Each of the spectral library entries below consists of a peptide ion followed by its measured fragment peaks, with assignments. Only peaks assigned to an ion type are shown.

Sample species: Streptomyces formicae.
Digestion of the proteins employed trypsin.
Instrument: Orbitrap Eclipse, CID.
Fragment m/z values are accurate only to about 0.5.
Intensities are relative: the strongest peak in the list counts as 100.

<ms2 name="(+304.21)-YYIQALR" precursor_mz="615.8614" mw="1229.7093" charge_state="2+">
<mass>271.1 342.1 440.3 468.3 487.2 600.4 603.3 606.9 631.4 744.5 763.4 872.5 926.5 943.6 944.4 1056.6 1057.4</mass>
<intensity>12 12 9 54 15 17 8 92 39 50 60 38 25 100 13 90 17</intensity>
<label>"y2-NH3" "y3-NH3" "a1" "b1" "y4" "y5" "a2" "prec-H2O^2+" "b2" "b3" "y6" "b4" "b5-NH3" "b5" "b5 13C" "b6" "b6 13C"</label>
</ms2>
Posterior probability: 0.99

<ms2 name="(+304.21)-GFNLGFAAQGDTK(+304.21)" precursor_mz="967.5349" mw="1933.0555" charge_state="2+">
<mass>451.3 509.3 552.4 623.4 624.4 667.2 708.5 724.5 725.3 736.4 793.3 794.3 834.4 835.4 852.5 912.5 923.5 924.4 940.5 941.5 958.4 994.5 995.5 1011.5 1012.6 1082.6 1083.5 1141.5 1198.6 1199.6 1210.7 1211.6 1267.6 1311.7 1365.6 1382.7 1383.6 1425.7 1483.6 1484.7 1572.8</mass>
<intensity>10 10 74 19 4 4 8 32 4 25 15 5 5 12 23 8 42 4 32 8 11 38 4 34 7 32 5 16 45 9 46 7 8 17 4 100 23 13 11 4 8</intensity>
<label>"y1" "b2" "y2" "b3" "b3 13C" "y3" "a4" "y4" "y4 13C" "b4" "b5" "b5 13C" "y5-H2O" "y5-NH3" "y5" "a6" "y6" "y6 13C" "b6" "b6 13C" "prec-H2O^2+" "y7" "y7 13C" "b7" "b7 13C" "b8" "b8 13C" "y8" "y9" "y9 13C" "b9" "b9 13C" "b10" "y10" "b11-NH3" "b11" "b11 13C" "y11" "b12" "b12 13C" "y12"</label>
</ms2>
Posterior probability: 0.99

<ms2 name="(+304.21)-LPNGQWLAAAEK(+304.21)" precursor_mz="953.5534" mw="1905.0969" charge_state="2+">
<mass>390.3 418.3 419.2 451.3 580.4 629.4 651.4 652.3 722.4 723.4 744.9 793.5 794.4 814.5 906.5 1000.5 1001.6 1092.6 1113.6 1184.6 1185.6 1220.7 1238.7 1255.7 1256.7 1277.6 1278.7 1326.7 1327.7 1438.8 1455.7 1456.7 1470.7 1471.8 1472.7 1488.8 1489.8</mass>
<intensity>8 35 2 12 10 3 16 2 21 2 12 19 1 9 12 9 2 12 15 19 4 3 1 16 4 6 1 11 3 1 16 5 3 8 1 100 26</intensity>
<label>"a1" "b1" "b1 13C" "y1" "y2" "b3" "y3" "y3 13C" "y4" "y4 13C" "y11^2+" "y5" "y5 13C" "b5" "y6" "b6" "b6 13C" "y7" "b7" "b8" "b8 13C" "y8" "b9-NH3" "b9" "b9 13C" "y9" "y9 13C" "b10" "b10 13C" "b11-NH3" "b11" "b11 13C" "y11-H2O" "y11-NH3" "y11-NH3 13C" "y11" "y11 13C"</label>
</ms2>
Posterior probability: 0.99

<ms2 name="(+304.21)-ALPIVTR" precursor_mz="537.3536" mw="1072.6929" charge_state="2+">
<mass>175.1 259.1 358.1 375.4 376.2 489.3 528.3 585.4 698.5 699.5 798.5 899.6</mass>
<intensity>30 36 26 15 49 100 89 45 51 83 93 65</intensity>
<label>"y1" "y2-NH3" "y3-NH3" "y3" "b1" "b2" "prec-H2O^2+" "y5" "y6" "b4" "b5" "b6"</label>
</ms2>
Posterior probability: 0.90

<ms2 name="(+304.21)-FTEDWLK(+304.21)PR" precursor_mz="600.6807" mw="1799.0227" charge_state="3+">
<mass>502.4 559.8 682.4 764.9 797.4 798.4 813.8</mass>
<intensity>100 9 5 9 46 13 2</intensity>
<label>"y5^2+" "y6^2+" "b3" "b7^2+" "b4" "b4 13C" "b8^2+"</label>
</ms2>
Posterior probability: 0.99